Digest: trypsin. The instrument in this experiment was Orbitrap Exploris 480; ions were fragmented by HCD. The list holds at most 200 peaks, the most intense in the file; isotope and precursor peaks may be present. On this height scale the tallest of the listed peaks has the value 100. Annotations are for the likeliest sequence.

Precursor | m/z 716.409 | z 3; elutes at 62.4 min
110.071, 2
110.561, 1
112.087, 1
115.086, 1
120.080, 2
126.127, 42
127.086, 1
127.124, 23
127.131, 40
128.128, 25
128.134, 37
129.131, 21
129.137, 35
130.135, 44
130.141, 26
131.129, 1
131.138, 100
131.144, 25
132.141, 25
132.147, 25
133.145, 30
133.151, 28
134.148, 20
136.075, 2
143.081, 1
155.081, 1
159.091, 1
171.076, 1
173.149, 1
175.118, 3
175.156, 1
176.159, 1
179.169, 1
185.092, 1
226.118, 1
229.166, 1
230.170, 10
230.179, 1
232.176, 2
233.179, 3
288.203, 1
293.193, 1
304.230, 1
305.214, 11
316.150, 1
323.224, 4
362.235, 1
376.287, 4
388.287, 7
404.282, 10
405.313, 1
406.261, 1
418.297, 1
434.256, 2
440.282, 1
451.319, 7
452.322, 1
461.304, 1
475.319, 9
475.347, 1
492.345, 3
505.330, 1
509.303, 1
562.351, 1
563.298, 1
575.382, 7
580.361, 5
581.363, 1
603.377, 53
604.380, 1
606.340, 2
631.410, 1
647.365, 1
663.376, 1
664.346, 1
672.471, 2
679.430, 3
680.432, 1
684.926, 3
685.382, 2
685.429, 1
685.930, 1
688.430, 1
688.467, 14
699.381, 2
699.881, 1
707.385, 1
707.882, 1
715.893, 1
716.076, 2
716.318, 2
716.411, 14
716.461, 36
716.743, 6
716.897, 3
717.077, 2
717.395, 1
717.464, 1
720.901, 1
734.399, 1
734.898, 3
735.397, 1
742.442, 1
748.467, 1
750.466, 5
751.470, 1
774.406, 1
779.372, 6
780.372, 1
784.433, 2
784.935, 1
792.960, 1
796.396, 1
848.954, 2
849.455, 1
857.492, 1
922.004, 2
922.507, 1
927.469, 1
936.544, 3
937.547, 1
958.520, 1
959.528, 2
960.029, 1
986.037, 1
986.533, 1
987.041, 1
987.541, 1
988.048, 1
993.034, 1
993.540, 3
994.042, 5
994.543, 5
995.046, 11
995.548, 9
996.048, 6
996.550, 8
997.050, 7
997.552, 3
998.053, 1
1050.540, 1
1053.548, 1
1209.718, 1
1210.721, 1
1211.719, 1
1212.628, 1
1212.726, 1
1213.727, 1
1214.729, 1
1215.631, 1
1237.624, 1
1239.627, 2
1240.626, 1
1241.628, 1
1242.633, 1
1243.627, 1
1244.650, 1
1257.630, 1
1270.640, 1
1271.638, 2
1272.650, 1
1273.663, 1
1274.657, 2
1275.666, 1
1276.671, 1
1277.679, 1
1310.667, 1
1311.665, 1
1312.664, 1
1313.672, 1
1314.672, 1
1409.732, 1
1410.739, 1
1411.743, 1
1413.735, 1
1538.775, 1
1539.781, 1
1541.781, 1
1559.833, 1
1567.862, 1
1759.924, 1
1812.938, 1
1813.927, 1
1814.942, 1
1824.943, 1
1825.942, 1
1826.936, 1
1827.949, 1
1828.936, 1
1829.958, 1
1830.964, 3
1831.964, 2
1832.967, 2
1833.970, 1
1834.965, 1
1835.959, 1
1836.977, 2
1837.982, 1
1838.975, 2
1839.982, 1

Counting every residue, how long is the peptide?
Its length is 10 residues.

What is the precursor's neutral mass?
Evaluating 3 × (m/z − 1.00728) gives 2146.205 Da.

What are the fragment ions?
{"451.319": "y1 +K[+304.2071]", "580.361": "y2 +E", "679.430": "y3 +V", "750.466": "y4 +A", "936.544": "y5 +W", "684.926": "y6 2+ +K[+304.2071]", "742.442": "y7 2+ +D", "792.960": "y8 2+ +T", "857.492": "y9 2+ +E", "434.256": "b1 +[+304.2071]-E", "563.298": "b2 +E", "664.346": "b3 +T", "779.372": "b4 +D", "606.340": "b5 2+ +K[+304.2071]", "699.381": "b6 2+ +W", "734.898": "b7 2+ +A", "1567.862": "b8 +V", "784.433": "b8 2+", "848.954": "b9 2+ +E", "562.351": "y2-H2O", "406.261": "a1", "716.411": "precursor 3+", "159.091": "immonium W", "305.214": "tag ion", "126.127": "tag reporter", "127.124": "tag reporter", "127.131": "tag reporter", "128.128": "tag reporter", "128.134": "tag reporter", "129.131": "tag reporter", "129.137": "tag reporter", "130.135": "tag reporter", "130.141": "tag reporter", "131.138": "tag reporter", "131.144": "tag reporter", "132.141": "tag reporter", "132.147": "tag reporter", "133.145": "tag reporter", "133.151": "tag reporter", "134.148": "tag reporter", "452.322": "y1 iso1", "581.363": "y2 iso1", "680.432": "y3 iso1", "685.429": "y6 2+ iso1", "685.930": "y6 2+ iso2", "699.881": "b6 2+ iso1", "716.743": "precursor 3+ iso1", "717.077": "precursor 3+ iso2", "735.397": "b7 2+ iso1", "751.470": "y4 iso1", "780.372": "b4 iso1", "784.935": "b8 2+ iso1", "849.455": "b9 2+ iso1", "937.547": "y5 iso1"}

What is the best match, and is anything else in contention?
[+304.2071]-EETDK[+304.2071]WAVEK[+304.2071] (0.99)

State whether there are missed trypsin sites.
1, on the C-terminal side of K5.